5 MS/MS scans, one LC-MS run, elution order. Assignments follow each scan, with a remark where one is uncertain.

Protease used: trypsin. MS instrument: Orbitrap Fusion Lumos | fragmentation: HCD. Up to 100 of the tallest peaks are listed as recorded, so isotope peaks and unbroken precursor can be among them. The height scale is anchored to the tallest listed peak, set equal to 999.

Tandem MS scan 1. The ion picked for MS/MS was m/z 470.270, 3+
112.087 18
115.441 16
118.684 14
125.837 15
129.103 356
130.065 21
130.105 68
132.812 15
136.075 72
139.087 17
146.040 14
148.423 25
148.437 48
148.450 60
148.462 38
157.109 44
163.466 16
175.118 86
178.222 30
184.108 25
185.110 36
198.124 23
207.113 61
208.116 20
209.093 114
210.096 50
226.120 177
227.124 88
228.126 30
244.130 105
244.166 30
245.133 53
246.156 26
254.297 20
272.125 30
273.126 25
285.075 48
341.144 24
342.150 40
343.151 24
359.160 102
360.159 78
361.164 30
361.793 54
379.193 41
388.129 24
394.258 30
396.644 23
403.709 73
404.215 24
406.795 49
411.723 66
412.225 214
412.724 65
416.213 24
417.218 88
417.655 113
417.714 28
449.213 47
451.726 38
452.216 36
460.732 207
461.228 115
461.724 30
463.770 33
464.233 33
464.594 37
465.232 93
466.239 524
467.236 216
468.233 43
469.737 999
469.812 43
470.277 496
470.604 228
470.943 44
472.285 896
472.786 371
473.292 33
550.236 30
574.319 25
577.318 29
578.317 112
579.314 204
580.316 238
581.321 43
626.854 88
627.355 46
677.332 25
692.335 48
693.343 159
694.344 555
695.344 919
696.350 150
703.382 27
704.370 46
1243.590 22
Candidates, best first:
* RPPDPAHRPLPR: 0.90
Mods: none; Calculated mass: 1407.7847 Da; Bonds covered: 4 of 11; Residues whose order the peaks leave open: P3-D4, P5-P11
Interpreted peaks:
112.087	R-NH3 immonium
157.109	y1-H2O
175.118	y1
449.213	b4-NH3
463.770	y8-NH3++
464.594	precursor-NH3+++
466.239	b4
472.285	y8++
472.786	y8++ M+1
473.292	y8++ M+2
578.317	y10++
626.854	y11++
627.355	y11++ M+1

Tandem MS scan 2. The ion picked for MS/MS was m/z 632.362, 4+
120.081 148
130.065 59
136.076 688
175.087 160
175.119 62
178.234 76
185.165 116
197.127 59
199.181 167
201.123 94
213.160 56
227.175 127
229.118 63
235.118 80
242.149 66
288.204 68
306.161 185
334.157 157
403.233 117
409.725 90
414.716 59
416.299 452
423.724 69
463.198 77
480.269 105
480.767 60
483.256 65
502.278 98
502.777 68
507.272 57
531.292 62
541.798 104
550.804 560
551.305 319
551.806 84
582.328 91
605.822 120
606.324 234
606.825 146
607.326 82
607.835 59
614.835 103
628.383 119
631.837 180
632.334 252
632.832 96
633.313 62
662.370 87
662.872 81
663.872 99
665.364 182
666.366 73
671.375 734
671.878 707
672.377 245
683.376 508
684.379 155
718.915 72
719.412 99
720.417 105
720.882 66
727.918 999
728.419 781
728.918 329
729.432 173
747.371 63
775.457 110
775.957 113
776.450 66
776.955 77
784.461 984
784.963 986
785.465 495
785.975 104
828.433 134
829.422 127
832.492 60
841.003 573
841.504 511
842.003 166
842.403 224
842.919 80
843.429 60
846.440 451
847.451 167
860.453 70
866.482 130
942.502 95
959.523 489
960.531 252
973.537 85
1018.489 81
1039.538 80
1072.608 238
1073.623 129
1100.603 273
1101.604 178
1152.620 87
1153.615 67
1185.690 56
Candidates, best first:
* VPLSANTYLLLIQPHHTPDLRK: 0.75
* PVLSANTYLLLIQPHHTPDLRK: 0.25
Interpreted peaks, assuming the first:
136.076	Y immonium
197.127	b2
199.181	int LL-CO
201.123	int LS
227.175	int LL
229.118	int DL
235.118	int PH
242.149	int IQ
416.299	y3
483.256	int PLSAN
502.278	y8++
502.777	y8++ M+1
541.798	y9-H2O++
550.804	y9++
551.305	y9++ M+1
551.806	y9++ M+2
582.328	b6
606.324	y10-NH3++
606.825	y10-NH3++ M+1
607.326	y10-NH3++ M+2
614.835	y10++
628.383	y5
662.370	y11-H2O++
662.872	y11-H2O++ M+1
665.364	b7-H2O
666.366	b7-H2O M+1
671.375	y11++
671.878	y11++ M+1
672.377	y11++ M+2
683.376	b7
684.379	b7 M+1
718.915	y12-H2O++
719.412	y12-NH3++
727.918	y12++
728.419	y12++ M+1
728.918	y12++ M+2
729.432	y6
775.457	y13-H2O++
775.957	y13-H2O++ M+1
784.461	y13++
784.963	y13++ M+1
785.465	y13++ M+2
828.433	b8-H2O
841.003	y14++
841.504	y14++ M+1
842.003	y14++ M+2
846.440	b8
866.482	y7
942.502	b9-NH3
959.523	b9
960.531	b9 M+1
1072.608	b10
1100.603	y9
1101.604	y9 M+1
1185.690	b11

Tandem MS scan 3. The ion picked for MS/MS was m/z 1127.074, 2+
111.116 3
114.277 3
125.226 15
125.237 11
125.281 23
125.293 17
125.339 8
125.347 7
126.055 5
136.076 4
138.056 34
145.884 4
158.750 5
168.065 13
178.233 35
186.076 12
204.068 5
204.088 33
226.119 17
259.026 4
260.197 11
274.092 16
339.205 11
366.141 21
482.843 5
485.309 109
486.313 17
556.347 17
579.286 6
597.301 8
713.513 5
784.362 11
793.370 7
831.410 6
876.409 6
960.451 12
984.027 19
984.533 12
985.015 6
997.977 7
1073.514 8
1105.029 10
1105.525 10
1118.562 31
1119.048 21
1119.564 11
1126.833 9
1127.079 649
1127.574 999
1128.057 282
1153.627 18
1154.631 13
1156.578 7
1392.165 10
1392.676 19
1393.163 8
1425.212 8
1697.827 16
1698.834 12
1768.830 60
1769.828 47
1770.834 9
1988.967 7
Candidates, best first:
* GNDQIRFELTC[Carbamidomethyl]YSLAPQIK: 0.90
Mods: carbamidomethylation on C11; Calculated mass: 2252.1260 Da; Bonds covered: 6 of 18; Residues whose order the peaks leave open: G1-D3, Q4-F7, L9-L14, P16-Q17, I18-K19
Interpreted peaks:
136.076	Y immonium
226.119	int PQ
260.197	y2
339.205	int PQI
485.309	y4
486.313	y4 M+1
556.347	y5
579.286	b10-NH3++
831.410	b7
876.409	b15-NH3++
960.451	b8
984.027	y16++
984.533	y16++ M+1
1118.562	precursor-NH3++
1156.578	b10-H2O
1768.830	b15
1769.828	b15 M+1
1770.834	b15 M+2

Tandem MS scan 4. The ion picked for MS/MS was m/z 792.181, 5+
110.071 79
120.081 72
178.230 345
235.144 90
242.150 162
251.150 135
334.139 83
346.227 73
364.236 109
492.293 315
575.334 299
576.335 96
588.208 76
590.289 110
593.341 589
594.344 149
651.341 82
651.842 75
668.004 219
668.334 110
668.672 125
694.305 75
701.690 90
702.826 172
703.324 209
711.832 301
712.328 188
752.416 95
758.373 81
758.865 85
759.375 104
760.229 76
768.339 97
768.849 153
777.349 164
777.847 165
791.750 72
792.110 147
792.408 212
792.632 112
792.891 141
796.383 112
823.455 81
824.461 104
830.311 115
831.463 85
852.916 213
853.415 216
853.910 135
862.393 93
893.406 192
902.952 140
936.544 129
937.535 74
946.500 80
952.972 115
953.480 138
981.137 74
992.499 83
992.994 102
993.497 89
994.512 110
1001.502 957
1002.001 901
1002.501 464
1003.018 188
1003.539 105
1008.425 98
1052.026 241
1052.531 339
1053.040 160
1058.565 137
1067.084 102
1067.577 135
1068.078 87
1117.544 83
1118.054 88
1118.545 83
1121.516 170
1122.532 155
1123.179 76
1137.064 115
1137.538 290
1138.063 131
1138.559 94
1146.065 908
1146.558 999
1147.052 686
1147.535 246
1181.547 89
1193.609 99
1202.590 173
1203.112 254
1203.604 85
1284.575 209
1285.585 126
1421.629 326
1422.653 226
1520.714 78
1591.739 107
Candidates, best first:
* HLIQTPSGC[Carbamidomethyl]GEQNMIGMTPTVIAVHYLDSTDQWEK: 0.99
Mods: carbamidomethylation on C9; Calculated mass: 3955.8543 Da; Bonds covered: 20 of 34; Protein: Complement C3 (C3, Q2UVX4); Residues whose order the peaks leave open: H1-L2, P6-N13, T20-V21, S29-D31, Q32-K35
Interpreted peaks:
110.071	H immonium
242.150	int IQ
251.150	b2
346.227	b3-H2O
364.236	b3
492.293	b4
575.334	b5-H2O
576.335	b5-H2O M+1
588.208	int PSGC[Carbamidomethyl]GE
590.289	y4
593.341	b5
594.344	b5 M+1
668.004	y17+++
668.334	y17+++ M+1
668.672	y17+++ M+2
701.690	y18+++
702.826	b13-H2O++
703.324	b13-NH3++
711.832	b13++
712.328	b13++ M+1
768.339	b14-H2O++
777.349	b14++
777.847	b14++ M+1
796.383	y13++
852.916	y14++
853.415	y14++ M+1
853.910	y14++ M+2
862.393	b16++
893.406	y7
952.972	y16++
953.480	y16++ M+1
992.499	y17-H2O++
992.994	y17-H2O++ M+1
993.497	y17-H2O++ M+2
1001.502	y17++
1002.001	y17++ M+1
1002.501	y17++ M+2
1008.425	y8
1052.026	y18++
1052.531	y18++ M+1
1053.040	y18++ M+2
1117.544	y19++
1118.054	y19++ M+1
1121.516	y9
1123.179	b31+++
1137.064	y20-H2O++
1137.538	y20-NH3++
1146.065	y20++
1146.558	y20++ M+1
1147.052	y20++ M+2
1193.609	y21-H2O++
1202.590	y21++
1284.575	y10
1285.585	y10 M+1
1421.629	y11
1422.653	b13
1520.714	y12
1591.739	y13

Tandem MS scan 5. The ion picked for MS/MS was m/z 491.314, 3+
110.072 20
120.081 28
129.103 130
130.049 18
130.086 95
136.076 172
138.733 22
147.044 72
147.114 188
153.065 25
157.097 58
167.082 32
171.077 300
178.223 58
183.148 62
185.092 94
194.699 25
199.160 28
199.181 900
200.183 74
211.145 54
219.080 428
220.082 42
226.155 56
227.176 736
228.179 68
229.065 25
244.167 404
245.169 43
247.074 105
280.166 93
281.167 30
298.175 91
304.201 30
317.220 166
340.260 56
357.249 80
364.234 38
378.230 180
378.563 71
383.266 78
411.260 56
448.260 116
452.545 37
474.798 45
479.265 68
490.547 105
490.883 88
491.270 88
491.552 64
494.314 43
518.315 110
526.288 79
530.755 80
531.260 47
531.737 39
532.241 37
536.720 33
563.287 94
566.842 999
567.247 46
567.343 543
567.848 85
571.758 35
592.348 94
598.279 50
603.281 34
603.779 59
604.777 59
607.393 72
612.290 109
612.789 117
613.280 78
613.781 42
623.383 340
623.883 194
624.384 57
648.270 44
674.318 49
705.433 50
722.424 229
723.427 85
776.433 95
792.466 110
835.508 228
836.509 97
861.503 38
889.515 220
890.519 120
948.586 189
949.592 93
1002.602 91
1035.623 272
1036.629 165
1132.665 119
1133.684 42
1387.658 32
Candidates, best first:
* LLLPSLLDLHLPK: 0.99
Mods: none; Calculated mass: 1470.9174 Da; Bonds covered: 11 of 12; Residues whose order the peaks leave open: none
Interpreted peaks:
110.072	H immonium
129.103	y1-H2O
130.086	y1-NH3
147.114	y1
157.097	int PS-CO
167.082	int PS-H2O
183.148	int LP-CO
185.092	int PS
199.181	a2
200.183	a2 M+1
211.145	int LP
226.155	y2-H2O
227.176	b2
228.179	b2 M+1
244.167	y2
245.169	y2 M+1
280.166	int LPS-H2O
281.167	int LPS-H2O M+1
298.175	int LPS
304.201	y5++
340.260	b3
357.249	y3
364.234	int LHL
378.230	y10+++
378.563	y10+++ M+1
411.260	int LLPS
474.798	y8++
479.265	int LDLH
494.314	y4
518.315	y9++
526.288	int PSLLD
566.842	y10++
567.343	y10++ M+1
567.848	y10++ M+2
607.393	y5
623.383	y11++
623.883	y11++ M+1
624.384	y11++ M+2
722.424	y6
723.427	y6 M+1
835.508	y7
836.509	y7 M+1
948.586	y8
949.592	y8 M+1
1035.623	y9
1036.629	y9 M+1
1132.665	y10